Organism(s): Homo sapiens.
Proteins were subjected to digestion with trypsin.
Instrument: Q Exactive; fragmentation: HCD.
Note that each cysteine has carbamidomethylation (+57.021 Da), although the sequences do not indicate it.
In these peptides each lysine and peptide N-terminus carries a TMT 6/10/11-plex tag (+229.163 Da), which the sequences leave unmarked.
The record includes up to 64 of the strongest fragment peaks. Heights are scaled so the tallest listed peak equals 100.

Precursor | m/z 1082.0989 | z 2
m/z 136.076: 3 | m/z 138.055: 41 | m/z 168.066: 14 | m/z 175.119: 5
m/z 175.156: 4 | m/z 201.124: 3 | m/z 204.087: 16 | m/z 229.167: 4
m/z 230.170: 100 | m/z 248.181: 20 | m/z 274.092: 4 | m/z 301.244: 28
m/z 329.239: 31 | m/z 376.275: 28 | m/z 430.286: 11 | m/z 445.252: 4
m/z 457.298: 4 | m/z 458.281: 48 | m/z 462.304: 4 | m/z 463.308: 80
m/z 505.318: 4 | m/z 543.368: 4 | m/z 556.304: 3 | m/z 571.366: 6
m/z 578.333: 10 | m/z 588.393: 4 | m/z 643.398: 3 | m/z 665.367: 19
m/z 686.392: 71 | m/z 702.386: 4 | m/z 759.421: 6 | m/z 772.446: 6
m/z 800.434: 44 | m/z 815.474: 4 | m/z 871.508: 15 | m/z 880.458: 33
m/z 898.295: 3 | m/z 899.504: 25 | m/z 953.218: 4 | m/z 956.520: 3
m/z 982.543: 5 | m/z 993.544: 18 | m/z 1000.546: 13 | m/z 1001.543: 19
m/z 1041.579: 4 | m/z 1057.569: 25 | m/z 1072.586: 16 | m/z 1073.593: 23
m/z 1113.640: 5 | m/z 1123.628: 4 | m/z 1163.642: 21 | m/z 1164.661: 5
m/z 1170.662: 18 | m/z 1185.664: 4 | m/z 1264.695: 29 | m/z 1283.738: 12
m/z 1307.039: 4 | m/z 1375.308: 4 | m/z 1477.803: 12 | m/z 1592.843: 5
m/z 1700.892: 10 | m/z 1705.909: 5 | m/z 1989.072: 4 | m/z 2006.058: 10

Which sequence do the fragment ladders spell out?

Precursor m/z 1082.0989 at 2+ works out to 2162.183 Da neutral mass.

y fragments, read from the C-terminus, starting with one water and one proton (19.018):
y1 376.275: +357.257 = K(+229.16)
y2 463.308: +87.033 = S
y3 578.333: +115.025 = D
y4 665.367: +87.034 = S
y6 880.458: +215.091 = a gap, perhaps N + T, or Q + S
y7 993.544: +113.086 = L/I
y9 1163.642: +170.098 = a gap, perhaps A + V, or G + L/I
y10 1264.695: +101.053 = T
y12 1477.803: +213.108 = a gap, perhaps G + R, or N + V
y13 1592.843: +115.040 = D
y14 1705.909: +113.066 = L/I
MH+ exceeds the last y ion by 457.28, corresponding to a gap, perhaps D + L/I, or E + V, after taking off the terminal +229.16

Beginning at a proton (1.007), read the b ions from the N-terminus:
b1 329.239: +328.232 = V with the terminal +229.16
b2 458.281: +129.042 = E
b3 571.366: +113.085 = L/I
b4 686.392: +115.026 = D
b5 800.434: +114.042 = N
b6 899.504: +99.070 = V
b7 1000.546: +101.042 = T
b8 1057.569: +57.023 = G
b9 1170.662: +113.093 = L/I
b10 1283.738: +113.076 = L/I
b ion 1700.892: +417.154 = a gap of unknown composition
From: last b ion; to: whole peptide (MH+ - H2O); difference: 444.29 = a gap, perhaps K(+229.16) + S

These singly charged ions give only part of the sequence: VELDNVTGLL<215.091>SDSK. L is written for L/I.

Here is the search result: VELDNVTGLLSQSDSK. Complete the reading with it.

215.091: SQ, 215.091 by calculation
The whole peptide comes to 2162.184 Da, against 2162.183 measured.

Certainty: near certain, 99%
Annotation: 201.12: internal VT; 230.17: whole tag; 301.24: a1; 329.24: b1; 376.28: y1; 430.29: a2; 458.28: b2; 463.31: y2; 543.37: a3; 571.37: b3; 578.33: y3; 665.37: y4; 686.39: b4; 772.45: a5; 800.43: b5; 871.51: a6; 880.46: y6; 899.50: b6; 982.54: b7-H2O; 993.54: y7; 1000.55: b7; 1057.57: b8; 1073.59: precursor-NH3(2+); 1163.64: y9; 1170.66: b9; 1264.70: y10; 1283.74: b10; 1477.80: y12; 1592.84: y13; 1700.89: b14; 1705.91: y14